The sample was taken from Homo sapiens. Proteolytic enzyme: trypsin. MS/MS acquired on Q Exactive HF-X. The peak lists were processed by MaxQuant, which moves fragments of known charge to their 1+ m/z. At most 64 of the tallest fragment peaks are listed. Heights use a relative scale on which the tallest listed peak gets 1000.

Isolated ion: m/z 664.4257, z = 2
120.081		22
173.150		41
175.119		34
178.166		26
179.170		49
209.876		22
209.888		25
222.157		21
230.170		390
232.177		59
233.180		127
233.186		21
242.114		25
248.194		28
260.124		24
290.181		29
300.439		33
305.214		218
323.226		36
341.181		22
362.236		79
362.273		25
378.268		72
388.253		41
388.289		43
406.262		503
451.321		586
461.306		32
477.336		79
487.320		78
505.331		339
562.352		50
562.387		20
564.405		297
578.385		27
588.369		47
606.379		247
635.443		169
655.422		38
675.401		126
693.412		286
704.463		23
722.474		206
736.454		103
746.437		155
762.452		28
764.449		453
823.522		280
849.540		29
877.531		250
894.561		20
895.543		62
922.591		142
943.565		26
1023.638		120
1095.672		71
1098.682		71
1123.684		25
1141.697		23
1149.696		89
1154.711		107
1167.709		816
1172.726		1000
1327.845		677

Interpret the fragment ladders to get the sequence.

Precursor at m/z 664.4257 and 2+, hence neutral mass 1326.837 Da.

y series, reading in from the C-terminus, initial value water plus a proton (19.018):
y1 451.321: +432.303 = K(+304.21)
y2 564.405: +113.084 = L/I
y3 635.443: +71.038 = A
y4 722.474: +87.031 = S
y5 823.522: +101.048 = T
y6 922.591: +99.069 = V
MH+ minus the last y ion: 405.25 = T with the terminal +304.21

The b ions, taken from the N-terminus, build up from a proton (1.007):
b1 406.262: +405.255 = T with the terminal +304.21
b2 505.331: +99.069 = V
b3 606.379: +101.048 = T
b4 693.412: +87.033 = S
b5 764.449: +71.037 = A
b6 877.531: +113.082 = L/I
Between the last b ion and the whole peptide (MH+ - H2O): 432.30 = K(+304.21)

Peptide: (tmtpro)-TVTSALK(tmtpro) | calculated mass: 1326.837 Da. Telling L from I takes more than these masses.

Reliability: 99%
Peak identities: 451.321 y1, 564.405 y2, 635.443 y3, 722.474 y4, 823.522 y5, 922.591 y6, 406.262 b1, 505.331 b2, 606.379 b3, 693.412 b4, 764.449 b5, 877.531 b6, 704.463 y4-H2O, 487.320 b2-H2O, 588.369 b3-H2O, 675.401 b4-H2O, 746.437 b5-H2O, 378.268 a1, 477.336 a2, 578.385 a3, 736.454 a5, 849.540 a6, 655.422 precursor-H2O++, 1327.845 precursor, 242.114 int(TSA-H2O), 260.124 int(TSA), 305.214 intact tag